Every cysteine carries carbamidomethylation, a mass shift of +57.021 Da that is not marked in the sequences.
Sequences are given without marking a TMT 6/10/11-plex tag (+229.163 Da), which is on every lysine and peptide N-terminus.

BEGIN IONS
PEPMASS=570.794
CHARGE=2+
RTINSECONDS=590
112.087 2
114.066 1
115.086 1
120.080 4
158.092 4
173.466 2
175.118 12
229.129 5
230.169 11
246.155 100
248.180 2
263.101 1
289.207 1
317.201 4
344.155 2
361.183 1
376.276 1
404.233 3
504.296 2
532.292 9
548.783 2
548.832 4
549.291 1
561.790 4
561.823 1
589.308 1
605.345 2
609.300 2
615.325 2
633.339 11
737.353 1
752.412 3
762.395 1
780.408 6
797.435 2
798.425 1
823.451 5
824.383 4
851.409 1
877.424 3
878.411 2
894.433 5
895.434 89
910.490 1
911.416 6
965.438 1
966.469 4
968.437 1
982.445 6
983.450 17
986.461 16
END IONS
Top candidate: SSQTFDAR
Match probability: 99%
Modifications: only the fixed ones
Formula: C45[13C]4H78N13[15N]O17
Calculated mass: 1139.5774 Da
Share of listed intensity explained: 79%
Bonds covered: 7 of 7
Fragment ions: Imm-R-17 112.087, Imm-F 120.080, y1-17 158.092, y1 175.118, y2-17 229.129, intact tag 230.169, y2 246.155, int FD 263.101, a1 289.207, b1 317.201, y3-17 344.155, y3 361.183, b2 404.233, a3 504.296, b3 532.292, precursor-18^2 561.790, a4 605.345, y5 609.300, b4-18 615.325, b4 633.339, y6 737.353, a5 752.412, b5-18 762.395, b5 780.408, y7 824.383, b6-18 877.424, b6-17 878.411, b6 895.434, b7 966.469

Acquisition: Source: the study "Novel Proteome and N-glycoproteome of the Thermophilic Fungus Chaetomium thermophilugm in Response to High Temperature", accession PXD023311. Sampled organism(s): Thermochaetoides thermophila. The sample: strain: CGMCC 3.17990; material: mycelium; medium: CCM medium; time: 3 days growth; temperature: 30, 50 and 55 °C mixed in one TMT set; fraction: 12. The sample was digested using trypsin. Setup: Q Exactive Plus, HCD.